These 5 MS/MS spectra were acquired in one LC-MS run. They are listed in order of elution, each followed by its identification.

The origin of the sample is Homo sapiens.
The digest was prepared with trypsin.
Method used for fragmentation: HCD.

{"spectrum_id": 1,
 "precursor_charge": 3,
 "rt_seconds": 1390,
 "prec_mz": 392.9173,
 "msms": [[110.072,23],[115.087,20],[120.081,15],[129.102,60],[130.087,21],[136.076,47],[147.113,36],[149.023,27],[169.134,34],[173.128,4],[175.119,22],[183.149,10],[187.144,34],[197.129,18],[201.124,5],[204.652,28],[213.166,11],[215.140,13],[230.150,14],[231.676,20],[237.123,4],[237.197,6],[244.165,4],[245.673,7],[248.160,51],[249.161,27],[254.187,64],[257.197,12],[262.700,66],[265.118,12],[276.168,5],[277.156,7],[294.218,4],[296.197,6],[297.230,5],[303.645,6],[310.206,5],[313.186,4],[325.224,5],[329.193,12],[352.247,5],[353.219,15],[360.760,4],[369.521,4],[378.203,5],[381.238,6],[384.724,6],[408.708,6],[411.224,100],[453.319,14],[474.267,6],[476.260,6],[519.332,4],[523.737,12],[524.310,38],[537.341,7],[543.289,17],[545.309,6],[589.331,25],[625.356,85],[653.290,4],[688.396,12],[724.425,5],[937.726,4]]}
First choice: KKPVVTIYTK (confidence 99%)
Monoisotopic mass: 1175.7278 Da
Intensity explained: 57%
Protein's organism: Homo sapiens
Measured neutral mass: 1175.730 Da
Peaks accounted for: 129.102 b2 2+, 130.087 y1-NH3, 136.076 Y immonium, 147.113 y1, 169.134 internal PV-CO, 173.128 internal VT-CO, 187.144 internal TI-CO, 197.129 internal PV, 201.124 internal VT, 215.140 internal TI, 230.150 y2-H2O, 237.123 internal YT-CO, 248.160 y2, 249.161 internal IY-CO, 257.197 b2, 265.118 internal YT, 277.156 internal IY, 296.197 internal PVV, 313.186 y5 2+, 325.224 internal KPV, 378.203 internal TIY, 411.224 y3, 453.319 b4, 524.310 y4, 625.356 y5, 724.425 y6

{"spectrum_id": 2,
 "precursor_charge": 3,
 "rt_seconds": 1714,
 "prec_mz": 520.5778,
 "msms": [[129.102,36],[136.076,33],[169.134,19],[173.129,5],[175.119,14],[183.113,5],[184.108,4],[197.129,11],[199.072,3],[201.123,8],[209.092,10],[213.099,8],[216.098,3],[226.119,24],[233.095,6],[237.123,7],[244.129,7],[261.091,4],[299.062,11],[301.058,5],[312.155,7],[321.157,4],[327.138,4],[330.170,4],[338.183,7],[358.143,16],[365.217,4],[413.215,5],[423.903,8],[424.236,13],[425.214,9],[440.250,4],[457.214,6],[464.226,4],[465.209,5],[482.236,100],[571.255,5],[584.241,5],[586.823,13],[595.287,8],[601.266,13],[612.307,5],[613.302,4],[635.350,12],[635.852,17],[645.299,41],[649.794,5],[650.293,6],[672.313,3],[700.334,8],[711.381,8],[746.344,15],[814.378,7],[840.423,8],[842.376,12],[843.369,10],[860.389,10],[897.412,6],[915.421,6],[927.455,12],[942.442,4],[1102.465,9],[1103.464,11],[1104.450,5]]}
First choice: DKPVC[Carbamidomethyl]VN[Deamidated]TYGSYR (confidence 98%)
Monoisotopic mass: 1558.7086 Da
Intensity explained: 54%
Protein's organism: Homo sapiens
Measured neutral mass: 1558.712 Da
Peaks accounted for: 136.076 Y immonium, 169.134 internal PV-CO, 175.119 y1, 197.129 internal PV, 226.119 b2-H2O, 244.129 b2, 321.157 y2-NH3, 338.183 y2, 425.214 y3, 440.250 b4, 464.226 y4-H2O, 465.209 y4-NH3, 482.236 y4, 571.255 internal PVC[Carbamidomethyl]VN[Deamidated], 601.266 y10-H2O 2+, 645.299 y5, 649.794 y11-H2O 2+, 650.293 y11-NH3 2+, 746.344 y6, 814.378 b7, 843.369 y7-H2O, 897.412 b8-H2O, 915.421 b8, 1102.465 y9-H2O, 1103.464 y9-H2O M+1

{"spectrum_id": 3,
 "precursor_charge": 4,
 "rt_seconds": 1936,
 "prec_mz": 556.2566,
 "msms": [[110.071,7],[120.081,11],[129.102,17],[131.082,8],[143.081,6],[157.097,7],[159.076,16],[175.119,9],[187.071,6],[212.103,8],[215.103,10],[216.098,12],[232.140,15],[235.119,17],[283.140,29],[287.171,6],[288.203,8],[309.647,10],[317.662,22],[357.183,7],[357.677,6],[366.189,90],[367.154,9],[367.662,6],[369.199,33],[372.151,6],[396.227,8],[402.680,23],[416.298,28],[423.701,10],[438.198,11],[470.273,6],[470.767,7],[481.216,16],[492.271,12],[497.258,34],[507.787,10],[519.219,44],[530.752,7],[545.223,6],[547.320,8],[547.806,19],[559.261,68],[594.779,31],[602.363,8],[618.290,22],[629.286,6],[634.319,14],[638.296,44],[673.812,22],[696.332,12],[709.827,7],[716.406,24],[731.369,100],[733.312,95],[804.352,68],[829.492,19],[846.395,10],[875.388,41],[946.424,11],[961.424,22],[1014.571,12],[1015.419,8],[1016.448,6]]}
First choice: [Acetyl]-GDGTFVDAAASAGVDDPHQHGR (confidence 90%)
Monoisotopic mass: 2220.9784 Da
Intensity explained: 53%
Protein's organism: Homo sapiens
Measured neutral mass: 2220.997 Da
Peaks accounted for: 110.071 H immonium, 120.081 F immonium, 129.102 internal GV-CO, 131.082 internal GT-CO, 143.081 internal AA, 157.097 internal GV, 159.076 internal GT, 175.119 y1, 187.071 a2, 215.103 internal VD, 216.098 internal SAG, 232.140 y2, 235.119 internal PH, 317.662 y5 2+, 357.677 y6-NH3 2+, 366.189 y6 2+, 369.199 y3, 423.701 y7 2+, 481.216 y8 2+, 497.258 y4, 530.752 y9 2+, 559.261 y10 2+, 594.779 y11 2+, 629.286 y12-H2O 2+, 634.319 y5, 638.296 y12 2+, 673.812 y13 2+, 731.369 y6, 846.395 y7, 961.424 y8

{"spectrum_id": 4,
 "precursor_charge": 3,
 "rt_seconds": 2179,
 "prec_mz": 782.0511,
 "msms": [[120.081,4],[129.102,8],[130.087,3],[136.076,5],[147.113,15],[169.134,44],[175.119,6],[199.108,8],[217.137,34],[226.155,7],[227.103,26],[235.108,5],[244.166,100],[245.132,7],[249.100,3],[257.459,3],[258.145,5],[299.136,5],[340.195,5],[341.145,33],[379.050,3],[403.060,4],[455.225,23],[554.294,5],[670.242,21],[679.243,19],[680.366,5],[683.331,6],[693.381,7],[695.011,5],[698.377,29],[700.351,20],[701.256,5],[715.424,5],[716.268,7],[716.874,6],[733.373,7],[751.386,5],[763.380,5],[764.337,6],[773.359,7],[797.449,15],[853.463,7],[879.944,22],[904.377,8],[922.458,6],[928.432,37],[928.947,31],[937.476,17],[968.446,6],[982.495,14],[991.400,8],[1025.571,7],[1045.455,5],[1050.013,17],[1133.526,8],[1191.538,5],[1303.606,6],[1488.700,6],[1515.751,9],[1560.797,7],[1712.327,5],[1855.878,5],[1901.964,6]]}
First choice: LMPEN[Deamidated]PTYAETAVEVPNKDPK (confidence 85%); or LMPENPTYAETAVEVPNKDPK isolated at M+1 (confidence 5%)
The 1 Da shift has two readings: isotope or deamidation.
Monoisotopic mass: 2343.1304 Da
Intensity explained: 44%
Protein's organism: Homo sapiens
Measured neutral mass: 2343.131 Da
Peaks accounted for for the leading candidate: 129.102 y1-H2O, 130.087 y1-NH3, 136.076 Y immonium, 147.113 y1, 217.137 a2, 226.155 y2-H2O, 244.166 y2, 245.132 b2, 340.195 internal PNK, 455.225 internal PNKD, 680.366 y6-H2O, 698.377 y6, 797.449 y7, 879.944 y16 2+, 928.947 y17-NH3 2+, 937.476 y17 2+, 1025.571 y9, 1560.797 y14, 1855.878 y17-H2O

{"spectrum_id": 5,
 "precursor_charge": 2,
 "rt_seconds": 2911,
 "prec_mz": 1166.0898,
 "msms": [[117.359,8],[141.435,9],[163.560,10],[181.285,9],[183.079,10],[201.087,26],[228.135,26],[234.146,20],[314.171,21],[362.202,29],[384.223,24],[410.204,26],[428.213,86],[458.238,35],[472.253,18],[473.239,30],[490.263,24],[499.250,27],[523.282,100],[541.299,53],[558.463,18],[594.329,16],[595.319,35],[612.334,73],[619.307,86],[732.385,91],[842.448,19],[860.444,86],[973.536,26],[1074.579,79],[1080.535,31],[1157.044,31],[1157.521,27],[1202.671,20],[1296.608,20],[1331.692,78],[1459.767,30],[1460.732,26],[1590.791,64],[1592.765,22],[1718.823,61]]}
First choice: EALNLAQMQEQTLQLEQQSK isolated at M+1 (confidence 90%)
Monoisotopic mass: 2329.1584 Da
Intensity explained: 79%
Protein's organism: Homo sapiens
Measured neutral mass: 2330.165 Da (M+1 peak)
Peaks accounted for: 183.079 b2-H2O, 201.087 b2, 228.135 internal LN, 234.146 y2, 314.171 b3, 362.202 y3, 410.204 b4-H2O, 428.213 b4, 472.253 y4-H2O, 473.239 y4-NH3, 490.263 y4, 499.250 internal QLEQ, 523.282 b5-H2O, 541.299 b5, 594.329 b6-H2O, 595.319 b6-NH3, 612.334 b6, 619.307 y5, 732.385 y6, 842.448 y7-H2O, 860.444 y7, 973.536 y8, 1074.579 y9, 1331.692 y11, 1590.791 y13, 1718.823 y14